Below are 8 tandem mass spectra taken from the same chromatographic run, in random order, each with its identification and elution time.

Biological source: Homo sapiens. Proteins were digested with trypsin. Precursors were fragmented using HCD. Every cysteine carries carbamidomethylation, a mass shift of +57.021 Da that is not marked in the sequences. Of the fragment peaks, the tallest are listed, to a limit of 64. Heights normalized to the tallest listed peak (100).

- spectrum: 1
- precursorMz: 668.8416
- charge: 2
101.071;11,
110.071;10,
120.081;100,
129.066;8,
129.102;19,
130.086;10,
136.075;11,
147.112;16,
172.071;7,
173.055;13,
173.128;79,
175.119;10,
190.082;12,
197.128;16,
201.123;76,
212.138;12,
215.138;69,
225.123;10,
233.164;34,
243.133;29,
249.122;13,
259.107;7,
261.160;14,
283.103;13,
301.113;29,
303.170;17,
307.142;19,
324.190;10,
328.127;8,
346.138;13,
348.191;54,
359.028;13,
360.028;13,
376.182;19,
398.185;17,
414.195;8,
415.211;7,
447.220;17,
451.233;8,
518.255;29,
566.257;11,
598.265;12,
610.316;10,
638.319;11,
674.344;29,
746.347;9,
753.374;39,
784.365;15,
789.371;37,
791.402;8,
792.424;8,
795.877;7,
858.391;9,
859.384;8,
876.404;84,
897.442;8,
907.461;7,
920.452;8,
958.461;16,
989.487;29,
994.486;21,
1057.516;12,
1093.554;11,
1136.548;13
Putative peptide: SLFLSN(+0.98)GVAANDK
Est. probability: 99%
Fragment annotation: 120.081 is immonium F; 129.102 is y1-H2O; 130.086 is y1-NH3; 147.112 is y1; 173.055 is internal-N(+0.98)G; 173.128 is a2; 201.123 is b2; 233.164 is internal-LF-CO; 261.160 is internal-LF; 301.113 is internal-AND; 348.191 is b3; 376.182 is y3; 447.220 is y4; 518.255 is y5; 674.344 is y7; 789.371 is y8; 858.391 is y9-H2O; 859.384 is y9-NH3; 876.404 is y9; 989.487 is y10; 1136.548 is y11
Elution time: 80.3 minutes

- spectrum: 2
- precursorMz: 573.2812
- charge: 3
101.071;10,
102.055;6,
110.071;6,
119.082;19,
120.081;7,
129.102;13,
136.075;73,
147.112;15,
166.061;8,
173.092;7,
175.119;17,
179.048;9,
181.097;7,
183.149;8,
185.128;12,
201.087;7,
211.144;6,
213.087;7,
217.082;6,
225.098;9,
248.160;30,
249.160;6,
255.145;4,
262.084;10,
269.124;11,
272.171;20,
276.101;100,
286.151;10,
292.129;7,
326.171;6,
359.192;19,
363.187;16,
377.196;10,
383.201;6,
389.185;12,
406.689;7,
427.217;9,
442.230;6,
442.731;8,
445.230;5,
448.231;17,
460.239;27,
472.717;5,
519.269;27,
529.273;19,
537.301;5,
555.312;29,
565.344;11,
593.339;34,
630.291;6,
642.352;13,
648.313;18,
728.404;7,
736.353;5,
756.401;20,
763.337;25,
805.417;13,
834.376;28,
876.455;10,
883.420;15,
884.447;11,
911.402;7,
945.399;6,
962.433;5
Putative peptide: ERPPLYQADEAAAMR
Est. probability: 99%
Fragment annotation: 101.071 is immonium Q; 102.055 is a1; 136.075 is immonium Y; 175.119 is y1; 269.124 is b2-NH3; 286.151 is b2; 377.196 is y3; 383.201 is b3; 442.731 is b7²⁺; 448.231 is y4; 472.717 is y9-H2O²⁺; 519.269 is y5; 565.344 is a5; 593.339 is b5; 648.313 is y6; 728.404 is a6; 756.401 is b6; 763.337 is y7; 834.376 is y8; 945.399 is y9-NH3; 962.433 is y9
Elution time: 63.8 minutes

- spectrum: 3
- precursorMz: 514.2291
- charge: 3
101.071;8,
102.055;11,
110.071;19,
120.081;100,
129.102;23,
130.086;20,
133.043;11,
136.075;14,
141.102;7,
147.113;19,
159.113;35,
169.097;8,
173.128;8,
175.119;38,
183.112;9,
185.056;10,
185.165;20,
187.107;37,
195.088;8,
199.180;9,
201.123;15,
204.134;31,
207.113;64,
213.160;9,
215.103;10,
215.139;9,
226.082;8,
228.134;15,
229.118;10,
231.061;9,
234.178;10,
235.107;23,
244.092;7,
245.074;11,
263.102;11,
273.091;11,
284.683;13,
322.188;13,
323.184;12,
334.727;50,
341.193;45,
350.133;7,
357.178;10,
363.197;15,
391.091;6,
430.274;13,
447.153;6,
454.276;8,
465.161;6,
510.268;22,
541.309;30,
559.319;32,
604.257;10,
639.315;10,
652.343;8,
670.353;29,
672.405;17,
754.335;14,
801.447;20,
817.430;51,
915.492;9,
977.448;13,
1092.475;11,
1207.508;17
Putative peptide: VSFDDCFESIHGK
Est. probability: 99%
Fragment annotation: 102.055 is immonium E; 110.071 is immonium H; 120.081 is immonium F; 129.102 is y1-H2O; 130.086 is y1-NH3; 133.043 is immonium C(cam); 147.113 is y1; 159.113 is a2; 169.097 is b2-H2O; 173.128 is internal-SI-CO; 183.112 is internal-SI-H2O; 187.107 is b2; 195.088 is internal-HG; 201.123 is internal-SI; 204.134 is y2; 207.113 is internal-SF-CO; 231.061 is internal-DD; 235.107 is internal-SF; 263.102 is internal-FD; 323.184 is y3-H2O; 341.193 is y3; 350.133 is internal-SFD; 391.091 is internal-DDC; 454.276 is y4; 465.161 is internal-SFDD; 541.309 is y5; 604.257 is y10²⁺; 652.343 is y6-H2O; 670.353 is y6; 977.448 is y8; 1092.475 is y9; 1207.508 is y10
Elution time: 75.3 minutes

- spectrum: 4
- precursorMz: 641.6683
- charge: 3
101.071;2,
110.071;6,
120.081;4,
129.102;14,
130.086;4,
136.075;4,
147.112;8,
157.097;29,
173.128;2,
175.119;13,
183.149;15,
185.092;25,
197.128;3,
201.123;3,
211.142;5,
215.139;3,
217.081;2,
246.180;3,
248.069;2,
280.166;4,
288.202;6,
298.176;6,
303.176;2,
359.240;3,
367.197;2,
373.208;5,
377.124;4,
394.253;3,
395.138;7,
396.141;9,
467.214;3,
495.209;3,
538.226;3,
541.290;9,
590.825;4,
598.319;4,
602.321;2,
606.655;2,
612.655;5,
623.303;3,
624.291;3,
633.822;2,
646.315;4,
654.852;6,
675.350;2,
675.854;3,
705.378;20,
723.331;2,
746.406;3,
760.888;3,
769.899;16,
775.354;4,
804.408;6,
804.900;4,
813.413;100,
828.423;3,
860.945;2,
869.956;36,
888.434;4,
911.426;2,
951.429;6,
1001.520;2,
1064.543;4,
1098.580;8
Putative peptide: SPISETQVPRPENEALR
Est. probability: 99%
Fragment annotation: 101.071 is immonium Q; 157.097 is a2; 173.128 is internal-IS-CO; 175.119 is y1; 183.149 is internal-PI-CO; 185.092 is b2; 197.128 is internal-VP; 201.123 is internal-IS; 211.142 is internal-PI; 217.081 is internal-SE; 280.166 is b3-H2O; 288.202 is y2; 298.176 is b3; 359.240 is y3; 367.197 is b4-H2O; 541.290 is y9²⁺; 590.825 is y10²⁺; 602.321 is y5; 612.655 is y16³⁺; 654.852 is y11²⁺; 705.378 is y12²⁺; 760.888 is y13-H2O²⁺; 769.899 is y13²⁺; 804.408 is y14-H2O²⁺; 804.900 is y14-NH3²⁺; 813.413 is y14²⁺; 828.423 is y7; 860.945 is y15-H2O²⁺; 869.956 is y15²⁺; 1064.543 is y9-NH3
Elution time: 63.3 minutes

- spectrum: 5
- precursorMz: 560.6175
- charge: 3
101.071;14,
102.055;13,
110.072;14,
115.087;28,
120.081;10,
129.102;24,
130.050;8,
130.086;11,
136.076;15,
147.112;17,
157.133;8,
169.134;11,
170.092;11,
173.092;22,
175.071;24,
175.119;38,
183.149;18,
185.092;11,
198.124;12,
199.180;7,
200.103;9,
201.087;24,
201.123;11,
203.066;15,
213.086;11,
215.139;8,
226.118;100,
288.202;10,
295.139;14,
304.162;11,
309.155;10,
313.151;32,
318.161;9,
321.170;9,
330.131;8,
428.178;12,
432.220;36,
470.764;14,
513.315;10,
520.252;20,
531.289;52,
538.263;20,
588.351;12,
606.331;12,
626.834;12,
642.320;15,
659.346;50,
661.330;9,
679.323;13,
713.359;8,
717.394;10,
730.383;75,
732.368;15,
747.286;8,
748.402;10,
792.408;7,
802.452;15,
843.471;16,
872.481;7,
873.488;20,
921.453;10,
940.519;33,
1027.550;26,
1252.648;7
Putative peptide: DSPQPQSPLAQVQER
Est. probability: 99%
Fragment annotation: 101.071 is immonium Q; 102.055 is immonium E; 175.071 is a2; 175.119 is y1; 203.066 is b2; 295.139 is internal-SPQ-H2O; 304.162 is y2; 313.151 is internal-SPQ; 321.170 is y5-H2O²⁺; 428.178 is b4; 432.220 is y3; 470.764 is y8²⁺; 531.289 is y4; 538.263 is internal-PQPQS; 626.834 is y11²⁺; 642.320 is y5-NH3; 659.346 is y5; 713.359 is y6-NH3; 730.383 is y6; 843.471 is y7; 940.519 is y8; 1027.550 is y9
Elution time: 65.4 minutes

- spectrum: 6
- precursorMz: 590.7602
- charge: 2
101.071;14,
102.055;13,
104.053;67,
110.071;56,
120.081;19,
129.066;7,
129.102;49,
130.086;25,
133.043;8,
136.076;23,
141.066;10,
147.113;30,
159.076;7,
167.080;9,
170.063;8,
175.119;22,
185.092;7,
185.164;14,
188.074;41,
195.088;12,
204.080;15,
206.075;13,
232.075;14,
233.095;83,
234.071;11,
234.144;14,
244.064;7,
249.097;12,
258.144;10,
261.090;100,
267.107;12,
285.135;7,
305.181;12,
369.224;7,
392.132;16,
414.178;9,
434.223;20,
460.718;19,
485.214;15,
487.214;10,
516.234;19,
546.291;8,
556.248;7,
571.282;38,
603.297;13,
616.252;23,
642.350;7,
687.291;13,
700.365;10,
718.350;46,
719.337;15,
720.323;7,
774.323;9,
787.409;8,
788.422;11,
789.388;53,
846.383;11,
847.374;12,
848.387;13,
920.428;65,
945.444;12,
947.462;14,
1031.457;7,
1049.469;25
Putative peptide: MEMAFHEASK
Est. probability: 99%
Fragment annotation: 102.055 is immonium E; 104.053 is immonium M; 110.071 is immonium H; 120.081 is immonium F; 129.102 is y1-H2O; 130.086 is y1-NH3; 141.066 is internal-AS-H2O; 147.113 is y1; 159.076 is internal-AS; 233.095 is a2; 234.144 is y2; 249.097 is internal-HE-H2O; 261.090 is b2; 267.107 is internal-HE; 285.135 is internal-FH; 305.181 is y3; 392.132 is b3; 414.178 is internal-FHE; 434.223 is y4; 460.718 is y8²⁺; 485.214 is internal-AFHE; 487.214 is internal-MAFH; 516.234 is y9-H2O²⁺; 571.282 is y5; 718.350 is y6; 789.388 is y7; 920.428 is y8; 1031.457 is y9-H2O; 1049.469 is y9
Elution time: 46.8 minutes

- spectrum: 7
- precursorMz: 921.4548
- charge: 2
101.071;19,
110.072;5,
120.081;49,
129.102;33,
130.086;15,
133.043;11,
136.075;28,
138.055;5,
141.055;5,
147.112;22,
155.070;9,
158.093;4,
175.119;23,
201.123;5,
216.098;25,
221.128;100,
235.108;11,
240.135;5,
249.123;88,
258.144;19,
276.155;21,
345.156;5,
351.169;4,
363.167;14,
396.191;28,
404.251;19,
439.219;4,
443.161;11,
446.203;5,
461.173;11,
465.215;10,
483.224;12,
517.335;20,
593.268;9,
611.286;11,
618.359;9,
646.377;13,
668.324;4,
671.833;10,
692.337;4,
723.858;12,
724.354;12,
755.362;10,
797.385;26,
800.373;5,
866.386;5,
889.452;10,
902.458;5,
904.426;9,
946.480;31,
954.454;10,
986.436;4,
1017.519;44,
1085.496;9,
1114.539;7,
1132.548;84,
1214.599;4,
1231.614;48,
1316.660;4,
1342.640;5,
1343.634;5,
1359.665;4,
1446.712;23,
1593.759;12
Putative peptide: TFFSQVDAGNEELKEK
Est. probability: 90%
Fragment annotation: 101.071 is immonium Q; 120.081 is immonium F; 129.102 is y1-H2O; 130.086 is y1-NH3; 147.112 is y1; 216.098 is internal-SQ; 221.128 is a2; 235.108 is internal-FS; 249.123 is b2; 258.144 is y2-H2O; 276.155 is y2; 345.156 is internal-FSQ-H2O; 363.167 is internal-FSQ; 396.191 is b3; 404.251 is y3; 465.215 is b4-H2O; 483.224 is b4; 517.335 is y4; 593.268 is b5-H2O; 611.286 is b5; 646.377 is y5; 671.833 is y12-NH3²⁺; 692.337 is b6-H2O; 723.858 is y13²⁺; 724.354 is y13²⁺+i; 797.385 is y14²⁺; 889.452 is y7; 946.480 is y8; 1017.519 is y9; 1114.539 is y10-H2O; 1132.548 is y10; 1214.599 is y11-NH3; 1231.614 is y11; 1342.640 is y12-NH3; 1343.634 is y12-NH3+i; 1359.665 is y12; 1446.712 is y13; 1593.759 is y14
Elution time: 75.0 minutes

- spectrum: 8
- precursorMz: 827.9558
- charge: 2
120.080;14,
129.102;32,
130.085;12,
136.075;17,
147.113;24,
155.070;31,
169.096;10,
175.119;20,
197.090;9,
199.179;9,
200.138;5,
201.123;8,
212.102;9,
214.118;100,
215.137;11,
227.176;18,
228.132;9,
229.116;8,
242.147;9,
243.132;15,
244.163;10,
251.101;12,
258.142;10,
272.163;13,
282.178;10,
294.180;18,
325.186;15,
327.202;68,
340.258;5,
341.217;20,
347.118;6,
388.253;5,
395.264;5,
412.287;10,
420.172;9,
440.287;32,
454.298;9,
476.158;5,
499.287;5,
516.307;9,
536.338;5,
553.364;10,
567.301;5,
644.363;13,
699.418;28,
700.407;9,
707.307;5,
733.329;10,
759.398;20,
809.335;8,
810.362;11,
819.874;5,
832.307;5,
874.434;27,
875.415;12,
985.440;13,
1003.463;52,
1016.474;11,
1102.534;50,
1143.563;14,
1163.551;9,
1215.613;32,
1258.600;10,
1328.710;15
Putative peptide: VNILLVEN(+0.98)DQQLQK
Est. probability: 99%
Fragment annotation: 129.102 is y1-H2O; 130.085 is y1-NH3; 147.113 is y1; 197.090 is b2-NH3; 199.179 is internal-IL-CO; 200.138 is internal-NI-CO; 201.123 is internal-VE-CO; 214.118 is b2; 227.176 is internal-IL; 228.132 is internal-NI; 229.116 is internal-VE; 242.147 is internal-QL; 258.142 is y2-NH3; 327.202 is b3; 340.258 is internal-ILL; 341.217 is internal-NIL; 388.253 is y3; 412.287 is a4; 440.287 is b4; 454.298 is internal-NILL; 499.287 is y4-NH3; 516.307 is y4; 536.338 is b5-NH3; 553.364 is b5; 644.363 is y5; 759.398 is y6; 874.434 is y7; 985.440 is y8-H2O; 1003.463 is y8; 1102.534 is y9; 1215.613 is y10; 1328.710 is y11
Elution time: 90.1 minutes